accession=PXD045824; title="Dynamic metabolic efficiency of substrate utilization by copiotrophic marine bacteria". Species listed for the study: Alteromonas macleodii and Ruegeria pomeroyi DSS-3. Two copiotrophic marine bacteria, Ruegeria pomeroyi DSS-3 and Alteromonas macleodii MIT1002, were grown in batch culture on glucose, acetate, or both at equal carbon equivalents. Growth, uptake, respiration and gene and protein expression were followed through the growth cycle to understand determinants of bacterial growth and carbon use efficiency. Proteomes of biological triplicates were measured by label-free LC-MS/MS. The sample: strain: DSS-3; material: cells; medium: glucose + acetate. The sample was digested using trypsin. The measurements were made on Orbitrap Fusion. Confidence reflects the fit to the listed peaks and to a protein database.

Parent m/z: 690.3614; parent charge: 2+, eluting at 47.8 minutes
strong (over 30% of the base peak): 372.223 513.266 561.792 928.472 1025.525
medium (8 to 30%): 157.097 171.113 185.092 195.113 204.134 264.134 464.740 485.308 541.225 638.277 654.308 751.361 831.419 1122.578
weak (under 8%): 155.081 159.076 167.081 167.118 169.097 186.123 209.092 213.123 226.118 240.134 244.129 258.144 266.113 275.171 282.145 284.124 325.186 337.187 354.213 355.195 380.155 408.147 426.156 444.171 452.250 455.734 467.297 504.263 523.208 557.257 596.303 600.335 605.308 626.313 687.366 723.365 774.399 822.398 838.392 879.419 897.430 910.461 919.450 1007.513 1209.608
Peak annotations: 513.266 (y11++), 561.792 (y12++), 1025.525 (y11), 928.472 (y10), 372.223 (y4), 464.740 (y10++), 157.097 (internal SP-CO), 541.225 (internal PPGSSD), 204.134 (y2), 185.092 (internal SP), 171.113 (b2), 485.308 (y5), 264.134 (internal SPP-H2O), 1122.578 (y12), 195.113 (internal PP), 831.419 (y9), 258.144 (b3), 444.171 (internal PGSSD), 167.081 (internal SP-H2O), 275.171 (y3), 167.118 (internal PP-CO), 240.134 (b3-H2O), 282.145 (internal SPP), 354.213 (y4-H2O), 1007.513 (y11-H2O), 186.123 (y2-H2O), 557.257 (internal PGSSDI), 774.399 (y8), 226.118 (internal PAG), 337.187 (b4-H2O), 687.366 (y7), 605.308 (y13++), 455.734 (y10-H2O++), 1209.608 (y13), 355.195 (b4), 169.097 (internal PA), 452.250 (b5), 596.303 (y13-H2O++), 155.081 (internal PG), 159.076 (internal AS), 504.263 (y11-H2O++), 910.461 (y10-H2O), 600.335 (y6)
First choice: VASPPPGSSDIPAGK
Estimated confidence: 99%
Modified residues: none
Formula: C60H98N16O21
Calculated monoisotopic mass: 1378.7092 Da
Intensity explained: 88%
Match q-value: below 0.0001
Organism: Ruegeria pomeroyi
Observed mass: 1378.708 Da
Order not fixed by the main ion series: V1-A2, G14-K15